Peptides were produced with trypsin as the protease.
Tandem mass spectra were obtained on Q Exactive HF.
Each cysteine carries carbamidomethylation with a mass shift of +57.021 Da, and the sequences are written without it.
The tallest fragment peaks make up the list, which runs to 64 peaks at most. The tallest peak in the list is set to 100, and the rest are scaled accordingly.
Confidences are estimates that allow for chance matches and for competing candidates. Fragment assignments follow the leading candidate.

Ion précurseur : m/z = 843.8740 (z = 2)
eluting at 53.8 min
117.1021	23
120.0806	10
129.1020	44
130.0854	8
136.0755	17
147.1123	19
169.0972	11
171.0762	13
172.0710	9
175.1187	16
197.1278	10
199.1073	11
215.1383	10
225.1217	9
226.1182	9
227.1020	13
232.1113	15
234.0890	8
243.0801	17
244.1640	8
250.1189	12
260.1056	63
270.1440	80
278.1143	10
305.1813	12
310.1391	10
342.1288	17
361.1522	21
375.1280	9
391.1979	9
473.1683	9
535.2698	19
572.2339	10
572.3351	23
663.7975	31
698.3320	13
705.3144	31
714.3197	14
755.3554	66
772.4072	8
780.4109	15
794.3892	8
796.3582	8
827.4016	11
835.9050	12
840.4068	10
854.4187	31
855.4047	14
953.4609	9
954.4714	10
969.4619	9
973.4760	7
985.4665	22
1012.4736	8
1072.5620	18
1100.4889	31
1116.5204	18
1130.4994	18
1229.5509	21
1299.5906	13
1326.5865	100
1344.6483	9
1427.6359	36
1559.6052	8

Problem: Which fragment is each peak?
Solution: y1 +K = 147.1123 | y3 +SA = 305.1813 | y5 +TE = 535.2698 | y6 +Y = 698.3320 | y7 +G = 755.3554 | y8 +V = 854.4187 | y9 +M = 985.4665 | y10 +D = 1100.4889 | y12 +PE = 1326.5865 | y12 2+ = 663.7975 | y13 +T = 1427.6359 | y13 2+ = 714.3197 | b2 +VC = 260.1056 | b3 +T = 361.1522 | y1-H2O = 129.1020 | y1-NH3 = 130.0854 | y13-H2O 2+ = 705.3144 | a2 = 232.1113 | internal-TP = 199.1073 | internal-PE = 227.1020 | internal-PED = 342.1288 | internal-PEDM = 473.1683 | internal-PEDMV = 572.2339 | Y immonium = 136.0755

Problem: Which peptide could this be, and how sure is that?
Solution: VCTPEDMVGYTESAK (prob. 99%)